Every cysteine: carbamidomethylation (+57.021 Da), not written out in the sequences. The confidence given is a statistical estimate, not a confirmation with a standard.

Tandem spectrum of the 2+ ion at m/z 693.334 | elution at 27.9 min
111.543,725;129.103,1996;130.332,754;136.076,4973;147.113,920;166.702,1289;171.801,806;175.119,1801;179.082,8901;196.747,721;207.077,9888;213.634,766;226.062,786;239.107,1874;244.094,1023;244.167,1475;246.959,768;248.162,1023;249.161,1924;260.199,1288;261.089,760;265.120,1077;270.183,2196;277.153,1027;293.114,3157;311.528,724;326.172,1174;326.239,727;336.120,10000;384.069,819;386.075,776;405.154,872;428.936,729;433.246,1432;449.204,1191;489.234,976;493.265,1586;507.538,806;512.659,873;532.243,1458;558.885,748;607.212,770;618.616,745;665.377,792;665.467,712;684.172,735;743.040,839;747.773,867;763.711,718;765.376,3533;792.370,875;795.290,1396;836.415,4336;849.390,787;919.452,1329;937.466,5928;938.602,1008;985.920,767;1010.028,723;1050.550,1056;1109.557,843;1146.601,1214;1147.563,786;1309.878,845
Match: (carb)-YEITAANSSGTTK, probability 99%
Molecular formula: C57H92N16O24; Calculated mass: 1384.6470 Da; Matched intensity: 54%; Protein's organism: Homo sapiens; Observed mass: 1384.653 Da
Ions assigned: 336.120 is b2, 207.077 is b1, 179.082 is a1, 937.466 is y10, 136.076 is Imm-Y, 836.415 is y9, 765.376 is y8, 129.103 is y1-H2O, 493.265 is y5, 532.243 is b4-H2O, 919.452 is y10-H2O, 449.204 is b3, 1050.550 is y11, 248.162 is y2, 147.113 is y1

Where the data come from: The sample was prepared from Homo sapiens. Conditions of this sample: clinical group: histologically normal; time: adult; material: heart; extract: basic reversed-phase peptide fractionation; method: basic reversed-phase fractionation, LTQ Orbitrap Velos; fraction: 12. Digestion enzyme: trypsin. Note that fragmentation was by HCD.